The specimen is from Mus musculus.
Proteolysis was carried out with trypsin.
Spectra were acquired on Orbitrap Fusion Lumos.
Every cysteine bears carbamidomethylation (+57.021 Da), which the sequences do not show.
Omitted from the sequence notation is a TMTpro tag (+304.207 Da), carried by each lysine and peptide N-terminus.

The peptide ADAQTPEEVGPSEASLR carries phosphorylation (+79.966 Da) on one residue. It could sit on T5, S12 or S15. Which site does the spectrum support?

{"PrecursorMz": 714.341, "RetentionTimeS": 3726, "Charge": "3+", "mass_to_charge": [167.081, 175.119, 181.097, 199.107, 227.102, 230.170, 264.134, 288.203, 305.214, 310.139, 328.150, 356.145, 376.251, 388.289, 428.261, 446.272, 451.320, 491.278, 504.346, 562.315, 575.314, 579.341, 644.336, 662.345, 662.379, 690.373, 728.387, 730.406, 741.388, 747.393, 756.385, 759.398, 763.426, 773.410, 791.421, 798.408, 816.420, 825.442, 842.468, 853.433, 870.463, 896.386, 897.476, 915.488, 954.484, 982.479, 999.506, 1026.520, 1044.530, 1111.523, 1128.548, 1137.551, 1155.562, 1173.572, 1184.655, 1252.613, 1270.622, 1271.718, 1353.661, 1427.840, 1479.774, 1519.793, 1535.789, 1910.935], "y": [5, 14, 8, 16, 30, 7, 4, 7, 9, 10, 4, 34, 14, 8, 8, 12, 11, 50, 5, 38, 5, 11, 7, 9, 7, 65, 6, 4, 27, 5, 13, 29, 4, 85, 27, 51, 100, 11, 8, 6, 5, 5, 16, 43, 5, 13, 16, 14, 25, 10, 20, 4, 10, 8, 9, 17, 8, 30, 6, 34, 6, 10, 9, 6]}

Ion(s) y7 at 759.398, y8 at 816.420 and y9 at 915.488: match for T5, no match for S12. Localization to T5 is in line with y7 at 759.398, y8 at 816.420 and y9 at 915.488; localization to S15 is not. The peptide is ADAQT[Phospho]PEEVGPSEASLR; the site is T5.

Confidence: confident, 99%
Peak annotations:
mz,ion
816.420,y8
773.410,b5-H3PO4
690.373,b4
798.408,y8-H2O
491.278,b2
915.488,y9
562.315,b3
356.145,internal PEE
227.102,internal PE
759.398,y7
741.388,y7-H2O
1044.530,y10
1128.548,b8-H3PO4
1252.613,y12-H2O
897.476,y9-H2O
999.506,b7-H3PO4
199.107,internal PE-CO
376.251,b1
1026.520,y10-H2O
175.119,y1
446.272,y4
1155.562,y11-H2O
305.214,intact tag
662.345,y6
1270.622,y12
428.261,y4-H2O
1173.572,y11
288.203,y2
662.379,a4
644.336,y6-H2O
1353.661,y13-H3PO4
575.314,y5
870.463,b6-H3PO4